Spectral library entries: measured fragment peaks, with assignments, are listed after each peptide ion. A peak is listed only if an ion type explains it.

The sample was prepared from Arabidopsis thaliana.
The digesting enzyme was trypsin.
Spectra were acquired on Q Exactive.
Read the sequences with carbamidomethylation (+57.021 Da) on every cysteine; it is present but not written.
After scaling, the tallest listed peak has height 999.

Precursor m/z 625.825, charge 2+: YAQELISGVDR
363.170=153 (b3)
446.236=229 (y4)
492.208=126 (b4)
499.769=450 (y9-H2O 2+)
516.245=37 (y5-NH3)
533.269=831 (y5)
577.298=59 (a5)
605.296=72 (b5)
646.354=920 (y6)
759.439=829 (y7)
870.469=87 (y8-H2O)
888.482=999 (y8)
999.515=250 (y9-NH3)
1016.540=526 (y9)
1087.577=277 (y10)
Conf.: 99%

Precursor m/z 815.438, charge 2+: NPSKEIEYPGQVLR
427.234=67 (b4)
556.281=81 (b5)
669.412=410 (y6)
758.416=123 (y13 2+)
798.412=100 (b7)
806.419=220 (prec-H2O 2+)
832.477=326 (y7)
961.515=340 (y8)
1074.601=514 (y9)
1203.642=999 (y10)
1331.753=194 (y11)
1418.782=287 (y12)
Conf.: 99%